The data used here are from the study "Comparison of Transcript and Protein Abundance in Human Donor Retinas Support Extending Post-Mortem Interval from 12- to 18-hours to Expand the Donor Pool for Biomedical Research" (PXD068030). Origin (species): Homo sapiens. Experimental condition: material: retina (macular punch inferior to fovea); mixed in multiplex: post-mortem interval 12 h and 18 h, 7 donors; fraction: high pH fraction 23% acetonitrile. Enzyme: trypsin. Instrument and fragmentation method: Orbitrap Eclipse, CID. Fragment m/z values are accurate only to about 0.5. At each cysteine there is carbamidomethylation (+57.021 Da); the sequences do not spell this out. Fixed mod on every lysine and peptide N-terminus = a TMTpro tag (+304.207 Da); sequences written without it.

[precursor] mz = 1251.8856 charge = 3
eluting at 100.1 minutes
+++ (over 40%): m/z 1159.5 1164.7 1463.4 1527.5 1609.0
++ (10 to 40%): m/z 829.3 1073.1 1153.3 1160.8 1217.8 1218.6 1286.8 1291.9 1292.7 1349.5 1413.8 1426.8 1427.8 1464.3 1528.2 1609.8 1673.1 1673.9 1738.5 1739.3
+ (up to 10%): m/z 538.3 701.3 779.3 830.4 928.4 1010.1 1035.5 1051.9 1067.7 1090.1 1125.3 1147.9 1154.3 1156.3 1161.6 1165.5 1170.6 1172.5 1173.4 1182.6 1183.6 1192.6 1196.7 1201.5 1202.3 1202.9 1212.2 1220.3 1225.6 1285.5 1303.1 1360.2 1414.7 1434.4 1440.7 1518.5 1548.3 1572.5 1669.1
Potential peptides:
  LEITNCFPFPQHTEDDADFDEVQYQMEM - confident
PTMs: only the fixed ones; Precursor error: +1.8 ppm; Explained intensity: 60%; Cleavages seen: 17 of 27; From protein: Eukaryotic translation initiation factor 3 subunit H (EIF3H, O15372); Measured neutral mass: 3752.635 Da; Peptide ends: one end was not made by the enzyme; Stretches of unproven order: E2-C6, P8-F9, P10-Q11, H12-E14, D18-F19, E27-M28
Peak annotations: 538.3 is y4 | 701.3 is y5 | 829.3 is y6 | 830.4 is y6 13C | 928.4 is y7 | 1010.1 is b14++ | 1035.5 is b6 | 1051.9 is y17++ | 1067.7 is b15++ | 1125.3 is b16++ | 1164.7 is y19++ | 1172.5 is y9 | 1173.4 is y9 13C | 1182.6 is b7 | 1183.6 is b7 13C | 1286.8 is y21++ | 1291.9 is b19++ | 1349.5 is b20++ | 1360.2 is y22++ | 1413.8 is b21++ | 1426.8 is b9 | 1427.8 is b9 13C | 1434.4 is y11 | 1463.4 is b22++ | 1527.5 is b23++ | 1609.0 is b24++ | 1669.1 is y27++ | 1673.1 is b25++ | 1738.5 is b26++